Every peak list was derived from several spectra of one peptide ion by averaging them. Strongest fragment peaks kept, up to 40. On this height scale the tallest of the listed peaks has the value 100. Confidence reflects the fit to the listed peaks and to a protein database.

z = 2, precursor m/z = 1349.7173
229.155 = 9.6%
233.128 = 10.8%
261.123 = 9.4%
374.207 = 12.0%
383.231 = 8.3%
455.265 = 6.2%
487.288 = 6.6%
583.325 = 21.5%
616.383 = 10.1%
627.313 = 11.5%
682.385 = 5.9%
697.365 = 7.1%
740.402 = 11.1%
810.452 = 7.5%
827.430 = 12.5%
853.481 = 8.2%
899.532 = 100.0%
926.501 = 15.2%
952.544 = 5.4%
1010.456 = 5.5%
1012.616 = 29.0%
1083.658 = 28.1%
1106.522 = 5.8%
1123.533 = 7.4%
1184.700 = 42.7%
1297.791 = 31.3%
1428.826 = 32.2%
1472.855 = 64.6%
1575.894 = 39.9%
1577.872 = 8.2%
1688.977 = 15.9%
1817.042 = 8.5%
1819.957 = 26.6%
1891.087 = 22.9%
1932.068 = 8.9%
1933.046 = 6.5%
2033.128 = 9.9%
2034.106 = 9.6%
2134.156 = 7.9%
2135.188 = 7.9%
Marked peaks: 616.383 -> y6; 899.532 -> y9 +PSV; 1012.616 -> y10 +L; 1083.658 -> y11 +A; 1184.700 -> y12 +T; 1297.791 -> y13 +L; 1428.826 -> y14 +M; 1575.894 -> y15 +F; 1688.977 -> y16 +L; 1817.042 -> y17 +Q; 1932.068 -> y18 +D; 2033.128 -> y19 +T; 2134.156 -> y20 +T; 1010.456 -> b9; 1123.533 -> b10 +L; 1106.522 -> b10-NH3; 383.231 -> internal TALP; 1933.046 -> y18 M+1; 2034.106 -> y19 M+1; 2135.188 -> y20 M+1
First choice: VGFNFTTDQLFMLTALPSVSGALLR
Confidence: confident
Modifications: none; Calculated monoisotopic mass: 2697.4200 Da; From protein: Nitrate/nitrite antiporter NarK (narK, P10903); Protein positions: 65-89; Organism: Escherichia coli; Residues whose order the peaks leave open: V1-F5, P17-V19, S20-R25

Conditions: Sample source (organism): Escherichia coli. Fragmentation mode: HCD.